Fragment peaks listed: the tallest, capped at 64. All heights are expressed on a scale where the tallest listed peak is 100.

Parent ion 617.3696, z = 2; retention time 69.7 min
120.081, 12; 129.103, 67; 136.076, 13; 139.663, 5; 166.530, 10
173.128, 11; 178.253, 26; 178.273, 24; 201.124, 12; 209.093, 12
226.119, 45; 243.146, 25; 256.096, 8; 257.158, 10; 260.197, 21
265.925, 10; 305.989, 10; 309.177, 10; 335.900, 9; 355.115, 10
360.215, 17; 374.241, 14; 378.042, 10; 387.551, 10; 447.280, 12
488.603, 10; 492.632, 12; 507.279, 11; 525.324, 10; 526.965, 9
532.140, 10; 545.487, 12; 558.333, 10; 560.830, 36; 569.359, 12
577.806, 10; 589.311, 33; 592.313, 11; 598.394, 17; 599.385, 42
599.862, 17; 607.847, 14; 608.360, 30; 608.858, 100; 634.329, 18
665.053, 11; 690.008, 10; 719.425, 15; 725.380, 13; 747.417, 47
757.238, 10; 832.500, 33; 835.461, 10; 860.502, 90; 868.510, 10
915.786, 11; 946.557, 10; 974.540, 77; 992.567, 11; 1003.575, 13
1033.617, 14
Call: VTYRNLINKL
Conf.: 98%
Elemental formula: C56H96N16O15
Monoisotopic mass: 1232.7241 Da
Precursor mass error: +0.4 ppm
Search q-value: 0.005
From protein: Something about silencing protein 10 (UTP3, Q9NQZ2)
Taxon: Homo sapiens
Neutral mass: 1232.725 Da
Ions assigned:
imm Y 136.08
a2 173.13
b2 201.12
y2 260.20
y3 374.24
precursor-H2O^2 608.36
precursor-NH3^2 608.86
b5 634.33
a6 719.43
b6 747.42
a7 832.50
b7 860.50
b8 974.54
y8 1033.62

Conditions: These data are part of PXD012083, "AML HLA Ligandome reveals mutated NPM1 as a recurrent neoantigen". The sample was taken from Homo sapiens. Recorded for this sample: clinical group: acute myeloid leukemia; extract: HLA-bound peptides (immunoprecipitation). Digestion protocol: none (no protease). The technique used to fragment the peptides was HCD.